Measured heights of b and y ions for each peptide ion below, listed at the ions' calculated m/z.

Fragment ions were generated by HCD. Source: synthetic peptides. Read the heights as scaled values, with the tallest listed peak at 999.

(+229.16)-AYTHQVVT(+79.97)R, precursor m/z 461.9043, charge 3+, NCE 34
    175.119 ... 150 y1
    301.207 ... 150 b1
    351.692 ... 300 b4^2
    415.722 ... 410 b5^2
    464.271 ... 400 b2
    514.790 ... 20 b7^2
    565.318 ... 999 b3
    702.377 ... 230 b4

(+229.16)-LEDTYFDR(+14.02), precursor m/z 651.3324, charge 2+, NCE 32
    189.135 ... 999 y1
    304.162 ... 40 y2
    343.254 ... 160 b1
    451.230 ... 10 y3
    472.297 ... 120 b2
    587.324 ... 480 b3
    614.293 ... 50 y4
    688.371 ... 150 b4
    715.341 ... 350 y5
    830.368 ... 70 y6
    851.435 ... 170 b5
    959.411 ... 110 y7
    998.503 ... 60 b6
    1113.530 ... 300 b7

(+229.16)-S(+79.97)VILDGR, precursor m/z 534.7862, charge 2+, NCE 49
    175.119 ... 160 y1
    232.140 ... 999 y2
    347.167 ... 30 y3
    397.169 ... 60 b1
    460.251 ... 30 y4
    573.336 ... 30 y5
    609.321 ... 20 b3
    672.404 ... 10 y6